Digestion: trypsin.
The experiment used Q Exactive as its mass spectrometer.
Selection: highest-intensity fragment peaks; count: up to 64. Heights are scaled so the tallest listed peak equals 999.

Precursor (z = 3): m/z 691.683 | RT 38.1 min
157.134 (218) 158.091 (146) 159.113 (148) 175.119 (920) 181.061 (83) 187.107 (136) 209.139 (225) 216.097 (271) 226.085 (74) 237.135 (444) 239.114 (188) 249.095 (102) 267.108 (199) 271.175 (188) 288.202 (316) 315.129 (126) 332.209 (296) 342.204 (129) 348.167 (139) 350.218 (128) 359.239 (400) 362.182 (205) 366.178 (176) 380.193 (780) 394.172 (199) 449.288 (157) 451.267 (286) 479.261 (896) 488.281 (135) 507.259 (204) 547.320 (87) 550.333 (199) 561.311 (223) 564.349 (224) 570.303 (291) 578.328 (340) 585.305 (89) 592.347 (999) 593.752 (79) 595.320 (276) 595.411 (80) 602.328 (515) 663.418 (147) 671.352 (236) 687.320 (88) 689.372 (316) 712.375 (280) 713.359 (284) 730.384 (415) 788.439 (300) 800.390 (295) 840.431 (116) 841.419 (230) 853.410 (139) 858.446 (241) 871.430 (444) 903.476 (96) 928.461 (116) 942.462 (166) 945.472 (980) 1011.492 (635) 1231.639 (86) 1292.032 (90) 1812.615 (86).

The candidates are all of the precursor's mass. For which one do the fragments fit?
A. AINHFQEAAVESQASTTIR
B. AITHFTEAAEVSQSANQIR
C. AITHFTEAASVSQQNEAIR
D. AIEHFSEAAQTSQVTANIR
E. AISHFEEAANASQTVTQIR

C, peptide AITHFTEAASVSQQNEAIR.

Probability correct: 0.99
Peaks accounted for: 175.119 y1 +R, 288.202 y2 +I, 359.239 y3 +A, 488.281 y4 +E, 602.328 y5 +N, 730.384 y6 +Q, 858.446 y7 +Q, 945.472 y8 +S, 570.303 b5, 671.352 b6 +T, 800.390 b7 +E, 871.430 b8 +A, 942.462 b9 +A, 158.091 y1-NH3, 271.175 y2-NH3, 585.305 y5-NH3, 712.375 y6-H2O, 713.359 y6-NH3, 840.431 y7-H2O, 841.419 y7-NH3, 928.461 y8-NH3, 853.410 b8-H2O, 1011.492 b10-H2O, 157.134 a2, 159.113 internal SV-CO, 187.107 internal SV, 216.097 internal SQ, 239.114 internal TH, 315.129 internal NEA